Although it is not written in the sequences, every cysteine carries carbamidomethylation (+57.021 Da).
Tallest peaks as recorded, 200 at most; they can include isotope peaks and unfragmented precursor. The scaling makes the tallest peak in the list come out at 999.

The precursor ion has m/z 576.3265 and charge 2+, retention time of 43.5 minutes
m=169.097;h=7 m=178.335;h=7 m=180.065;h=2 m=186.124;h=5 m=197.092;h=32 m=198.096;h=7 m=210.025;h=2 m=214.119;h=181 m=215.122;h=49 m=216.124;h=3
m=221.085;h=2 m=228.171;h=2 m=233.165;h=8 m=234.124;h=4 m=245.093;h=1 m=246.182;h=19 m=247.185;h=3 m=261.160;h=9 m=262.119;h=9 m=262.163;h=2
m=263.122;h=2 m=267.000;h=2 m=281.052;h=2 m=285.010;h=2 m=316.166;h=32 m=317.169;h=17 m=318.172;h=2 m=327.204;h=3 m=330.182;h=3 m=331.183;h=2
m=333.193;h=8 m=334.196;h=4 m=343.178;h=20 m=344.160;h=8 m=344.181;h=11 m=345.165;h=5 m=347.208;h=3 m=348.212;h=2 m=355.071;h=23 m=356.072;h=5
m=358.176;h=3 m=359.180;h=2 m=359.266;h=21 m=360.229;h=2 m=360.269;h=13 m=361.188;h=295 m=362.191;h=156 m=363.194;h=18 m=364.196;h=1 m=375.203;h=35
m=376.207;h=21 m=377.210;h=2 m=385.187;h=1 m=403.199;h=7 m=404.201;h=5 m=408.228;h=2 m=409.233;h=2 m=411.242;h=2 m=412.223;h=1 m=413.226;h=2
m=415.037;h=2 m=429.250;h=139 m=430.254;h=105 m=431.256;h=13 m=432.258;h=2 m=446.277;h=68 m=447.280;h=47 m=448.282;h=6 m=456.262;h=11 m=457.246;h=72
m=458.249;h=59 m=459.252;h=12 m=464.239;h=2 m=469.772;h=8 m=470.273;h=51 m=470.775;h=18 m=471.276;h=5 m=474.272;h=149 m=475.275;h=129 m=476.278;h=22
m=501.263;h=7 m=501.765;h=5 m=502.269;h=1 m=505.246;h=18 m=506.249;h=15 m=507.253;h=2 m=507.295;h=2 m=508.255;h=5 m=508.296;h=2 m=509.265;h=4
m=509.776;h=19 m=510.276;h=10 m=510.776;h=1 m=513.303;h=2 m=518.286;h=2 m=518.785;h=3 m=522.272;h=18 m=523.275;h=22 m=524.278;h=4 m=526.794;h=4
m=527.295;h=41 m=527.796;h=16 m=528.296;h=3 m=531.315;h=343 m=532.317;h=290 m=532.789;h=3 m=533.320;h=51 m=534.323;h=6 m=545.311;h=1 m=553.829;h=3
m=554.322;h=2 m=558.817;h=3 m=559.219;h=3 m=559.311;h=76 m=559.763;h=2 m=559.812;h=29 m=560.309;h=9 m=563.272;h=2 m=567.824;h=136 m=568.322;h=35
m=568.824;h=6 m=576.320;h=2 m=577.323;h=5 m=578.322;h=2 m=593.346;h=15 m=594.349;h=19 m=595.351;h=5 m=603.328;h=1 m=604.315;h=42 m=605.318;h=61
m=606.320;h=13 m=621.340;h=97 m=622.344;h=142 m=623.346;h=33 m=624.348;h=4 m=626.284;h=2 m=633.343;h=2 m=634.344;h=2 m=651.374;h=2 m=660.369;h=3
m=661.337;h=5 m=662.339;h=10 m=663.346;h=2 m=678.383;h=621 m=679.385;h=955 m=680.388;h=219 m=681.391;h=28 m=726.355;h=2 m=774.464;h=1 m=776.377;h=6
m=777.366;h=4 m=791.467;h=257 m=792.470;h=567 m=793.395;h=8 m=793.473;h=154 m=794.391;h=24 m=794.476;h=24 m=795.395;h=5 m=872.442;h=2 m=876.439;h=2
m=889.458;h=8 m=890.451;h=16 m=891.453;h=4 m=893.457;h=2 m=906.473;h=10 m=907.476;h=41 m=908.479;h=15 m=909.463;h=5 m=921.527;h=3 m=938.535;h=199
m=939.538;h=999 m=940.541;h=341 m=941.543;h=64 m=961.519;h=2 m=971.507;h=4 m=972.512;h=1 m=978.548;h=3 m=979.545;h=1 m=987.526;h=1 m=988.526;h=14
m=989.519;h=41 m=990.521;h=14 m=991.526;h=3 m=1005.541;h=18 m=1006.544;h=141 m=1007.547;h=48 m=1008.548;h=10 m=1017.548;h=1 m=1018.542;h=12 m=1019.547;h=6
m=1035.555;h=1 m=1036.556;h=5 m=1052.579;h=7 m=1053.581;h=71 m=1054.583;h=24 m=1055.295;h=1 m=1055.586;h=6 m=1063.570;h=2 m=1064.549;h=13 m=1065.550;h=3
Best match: VNFLFGDIVK
Certainty: 75%
Other possibilities: VNFLFGDLVK (prob. 20%)
The sequence fits with Ile and with Leu.
Measured neutral mass: 1150.638 Da
What each peak is (best match):
mz,ion
186.124,a2
197.092,b2-NH3
198.096,b2-NH3 M+1
214.119,b2
215.122,b2 M+1
216.124,b2 M+2
228.171,y2-H2O
233.165,FL-CO internal
234.124,NF-CO internal
246.182,y2
247.185,y2 M+1
261.160,FL internal
262.119,NF internal
262.163,FL internal M+1
263.122,NF internal M+1
333.193,a3
334.196,a3 M+1
343.178,b3-H2O
344.160,b3-NH3
359.266,y3
361.188,b3
362.191,b3 M+1
363.194,b3 M+2
364.196,b3 M+3
375.203,NFL internal
408.228,FLF internal
446.277,a4
456.262,b4-H2O
457.246,b4-NH3
469.772,y8^2
474.272,b4
513.303,y5-H2O
522.272,NFLF internal
526.794,y9^2
531.315,y5
593.346,a5
603.328,b5-H2O
604.315,b5-NH3
621.340,b5
660.369,y6-H2O
661.337,b6-NH3
678.383,y6
791.467,y7
793.395,b7
906.473,b8
938.535,y8
987.526,b9-H2O
1005.541,b9
1035.555,y9-NH3
1052.579,y9

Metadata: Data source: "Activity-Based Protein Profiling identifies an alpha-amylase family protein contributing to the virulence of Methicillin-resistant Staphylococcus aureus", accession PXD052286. Species sampled: Staphylococcus aureus. Experimental condition: strain: USA300 JE2; material: cells; medium: tryptic soy agar with 100 mM MgCl2; time: 24 h growth; extract: streptavidin enrichment of probe-labelled proteins. Enzymatic digestion was performed using trypsin. The fragmentation method was CID, and the measurements were made on LTQ Orbitrap.